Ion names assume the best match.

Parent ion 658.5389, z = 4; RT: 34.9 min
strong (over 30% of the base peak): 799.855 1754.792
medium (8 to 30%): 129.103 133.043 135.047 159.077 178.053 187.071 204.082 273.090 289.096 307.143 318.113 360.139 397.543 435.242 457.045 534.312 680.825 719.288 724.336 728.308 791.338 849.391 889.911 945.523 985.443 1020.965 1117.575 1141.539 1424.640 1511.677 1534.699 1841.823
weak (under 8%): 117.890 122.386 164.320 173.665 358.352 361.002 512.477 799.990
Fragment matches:
- y1-H2O, 129.103
- imm(C(cam)), 133.043
- a2, 159.077
- b2, 187.071
- int(C[+57.0215]AG), 289.096
- b3, 318.113
- y3, 435.242
- y4, 534.312
- b7, 719.288
- y15-NH3++, 791.338
- y15++, 799.855
- y16++, 849.391
- y9, 945.523
- y20++, 985.443
- y21++, 1020.965
- y11, 1117.575
- y13, 1424.640
- y14, 1511.677
- y15-CH4SO, 1534.699
- y17, 1754.792
- y18, 1841.823
Match: DAMIC[+57.0215]AGASGVSSC[+57.0215]M[+15.9949]GDSGGPLVC[+57.0215]KK (firm)
Modifications: carbamidomethylation on C5, carbamidomethylation on C14, oxidation on M15 and carbamidomethylation on C24; Elemental formula: C103H175N31O39S5; Calculated monoisotopic mass: 2630.1267 Da; Cleavages seen: 15 of 25; Observed mass: 2630.126 Da; Order taken from the database: D1-A2, I4-C5, C14-M15, G16-D17, S18-L22, C24-K26

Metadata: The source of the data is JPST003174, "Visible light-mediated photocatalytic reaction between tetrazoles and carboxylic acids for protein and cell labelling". The digesting enzyme was trypsin. Spectra were acquired by HCD fragmentation.